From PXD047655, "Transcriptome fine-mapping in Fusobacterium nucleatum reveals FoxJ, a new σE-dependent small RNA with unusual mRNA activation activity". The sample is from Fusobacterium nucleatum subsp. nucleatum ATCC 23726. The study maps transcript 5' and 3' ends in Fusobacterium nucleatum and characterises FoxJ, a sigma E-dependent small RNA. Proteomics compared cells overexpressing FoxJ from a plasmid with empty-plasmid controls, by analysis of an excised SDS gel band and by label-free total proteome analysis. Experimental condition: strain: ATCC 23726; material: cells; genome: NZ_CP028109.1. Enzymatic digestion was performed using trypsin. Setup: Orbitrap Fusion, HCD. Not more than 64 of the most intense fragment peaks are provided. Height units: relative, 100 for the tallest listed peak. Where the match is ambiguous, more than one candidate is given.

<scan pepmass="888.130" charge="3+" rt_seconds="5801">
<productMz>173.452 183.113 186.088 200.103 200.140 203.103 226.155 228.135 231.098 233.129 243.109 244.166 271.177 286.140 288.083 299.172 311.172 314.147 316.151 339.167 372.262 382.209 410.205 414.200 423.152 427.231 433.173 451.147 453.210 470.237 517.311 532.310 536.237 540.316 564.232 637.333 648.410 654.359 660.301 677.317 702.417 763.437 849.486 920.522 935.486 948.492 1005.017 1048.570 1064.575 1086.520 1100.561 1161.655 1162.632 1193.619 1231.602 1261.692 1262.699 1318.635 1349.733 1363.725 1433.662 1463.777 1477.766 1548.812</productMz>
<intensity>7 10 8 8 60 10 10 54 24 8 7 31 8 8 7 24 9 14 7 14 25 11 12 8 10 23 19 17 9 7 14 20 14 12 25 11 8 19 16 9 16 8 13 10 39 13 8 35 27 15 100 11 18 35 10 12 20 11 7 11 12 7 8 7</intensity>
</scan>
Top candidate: IGGAQINPYGDLNSTIIGDDYIKPK [0.99]
Mods: none; Formula: C119H188N30O39; Calculated mass: 2661.3650 Da; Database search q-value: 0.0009; From protein: Glutaconate CoA-transferase subunit B (gctB, D5RC24); Organism: Fusobacterium nucleatum; Termini: one end was not made by the enzyme; Order not fixed by the main ion series: I1-G3, P8-D11, G18-D19, Y21-I22, P24-K25
Identified fragments:
- a3, 200.140
- b3, 228.135
- y8, 935.486
- y9, 1048.570
- y2, 244.166
- y3, 372.262
- b4, 299.172
- b5, 427.231
- y11, 1262.699
- internal PYGD, 433.173
- b7, 654.359
- internal GDDY, 451.147
- internal PYGDLN, 660.301
- b11, 1086.520
- internal GGAQ, 314.147
- b5-17, 410.205
- b6, 540.316
- y10, 1161.655
- b7-17, 637.333
- y2-18, 226.155
- y5, 648.410
- a4, 271.177
- y6, 763.437
- internal GGA, 186.088
- y18^2, 1005.017
- internal GDL, 286.140
- internal AQ, 200.103
- y12, 1349.733
- y13, 1463.777
- internal GDD, 288.083